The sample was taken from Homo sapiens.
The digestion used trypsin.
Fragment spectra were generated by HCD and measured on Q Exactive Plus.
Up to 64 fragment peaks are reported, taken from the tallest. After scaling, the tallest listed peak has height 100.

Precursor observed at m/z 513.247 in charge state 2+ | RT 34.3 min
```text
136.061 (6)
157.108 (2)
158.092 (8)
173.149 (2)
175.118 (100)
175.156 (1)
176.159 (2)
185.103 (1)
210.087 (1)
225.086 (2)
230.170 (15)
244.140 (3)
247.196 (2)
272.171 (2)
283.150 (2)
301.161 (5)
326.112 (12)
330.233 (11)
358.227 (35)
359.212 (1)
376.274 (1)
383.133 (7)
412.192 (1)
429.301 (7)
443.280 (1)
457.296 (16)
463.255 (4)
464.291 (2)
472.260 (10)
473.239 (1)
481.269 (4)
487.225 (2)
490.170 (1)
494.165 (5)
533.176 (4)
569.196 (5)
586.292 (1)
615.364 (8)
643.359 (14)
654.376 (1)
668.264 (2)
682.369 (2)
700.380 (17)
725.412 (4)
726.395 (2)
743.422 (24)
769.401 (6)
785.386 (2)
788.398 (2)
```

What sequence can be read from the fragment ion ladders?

The precursor appears at m/z 513.247 with charge 2+; its neutral mass is 1024.479 Da.

Take water plus a proton (19.018) as the start and read the y series from the C-terminus:
y1 175.118: +156.100 = R
y2 326.112: +150.994 = C(+47.98)
y3 383.133: +57.021 = G
y? 569.196: +186.063 = a gap (could be W, or A + D, or E + G, in either order)
y? 668.264: +99.068 = V
MH+ - last y ion: 357.22 = Q with the terminal +229.16

The b series is read from the N-terminus and starts from a proton (1.007):
b1 358.227: +357.220 = Q with the terminal +229.16
b2 457.296: +99.069 = V
b? 643.359: +186.063 = a gap (could be W, or A + D, or E + G, in either order)
b? 700.380: +57.021 = G
From the last b ion to the whole peptide (MH+, less water): 307.10 = a gap (could be C(+57.02) + F, in either order)

The steps fix [TMT6plex]-QV[gap 186.063]GC[Trioxidation]R, where a mass stands for residues that they leave open.

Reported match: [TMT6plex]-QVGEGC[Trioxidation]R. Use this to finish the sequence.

186.063: GE, 186.064 by calculation
Peptide mass: 1024.481 Da (calculated).

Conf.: fairly confident, 90%
Peaks accounted for:
175.118,y1
358.227,b1
700.380,b5
457.296,b2
230.170,tag ion
643.359,b4
326.112,y2
330.233,a1
615.364,a4
158.092,y1-NH3
429.301,a2
383.133,y3
569.196,y5
494.165,y4-H2O
668.264,y6
157.108,y1-H2O
682.369,b5-H2O